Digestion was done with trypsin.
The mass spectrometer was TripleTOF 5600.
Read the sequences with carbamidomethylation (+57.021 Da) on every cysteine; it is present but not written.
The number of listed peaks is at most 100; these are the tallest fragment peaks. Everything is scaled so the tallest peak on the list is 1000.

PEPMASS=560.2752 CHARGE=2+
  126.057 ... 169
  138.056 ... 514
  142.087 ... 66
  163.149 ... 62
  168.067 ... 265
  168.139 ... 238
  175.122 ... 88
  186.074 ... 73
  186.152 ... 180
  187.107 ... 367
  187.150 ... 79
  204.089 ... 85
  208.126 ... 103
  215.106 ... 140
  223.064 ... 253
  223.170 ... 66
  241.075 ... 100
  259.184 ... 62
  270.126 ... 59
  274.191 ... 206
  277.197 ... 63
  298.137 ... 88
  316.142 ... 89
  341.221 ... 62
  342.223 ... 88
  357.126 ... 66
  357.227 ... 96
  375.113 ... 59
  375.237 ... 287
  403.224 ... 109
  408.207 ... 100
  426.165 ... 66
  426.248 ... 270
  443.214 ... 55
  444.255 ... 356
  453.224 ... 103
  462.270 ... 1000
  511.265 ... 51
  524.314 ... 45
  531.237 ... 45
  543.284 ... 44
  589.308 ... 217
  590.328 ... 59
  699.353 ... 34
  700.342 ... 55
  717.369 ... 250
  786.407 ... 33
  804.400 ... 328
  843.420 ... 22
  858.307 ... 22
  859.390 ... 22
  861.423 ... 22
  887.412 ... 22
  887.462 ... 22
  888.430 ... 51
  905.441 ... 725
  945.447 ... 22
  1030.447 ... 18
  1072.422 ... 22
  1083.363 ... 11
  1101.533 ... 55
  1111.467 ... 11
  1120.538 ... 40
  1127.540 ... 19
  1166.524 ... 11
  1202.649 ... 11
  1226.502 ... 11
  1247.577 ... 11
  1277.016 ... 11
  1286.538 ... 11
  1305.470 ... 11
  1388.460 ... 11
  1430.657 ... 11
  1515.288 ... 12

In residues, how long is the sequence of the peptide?
Peptide length = 9 residues.

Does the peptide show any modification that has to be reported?
None to report.

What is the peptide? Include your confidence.
1. DVTSQWEVR (0.99)

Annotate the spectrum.
905.441	y7+
187.107	a2+
804.400	y6+
717.369	y5+
589.308	y4+
274.191	y2+
215.106	b2+
403.224	y3+
453.224	y7++
298.137	b3-H2O+
700.342	y5-NH3+
888.430	y7-NH3+
531.237	b5+
699.353	y5-H2O+
945.447	b8+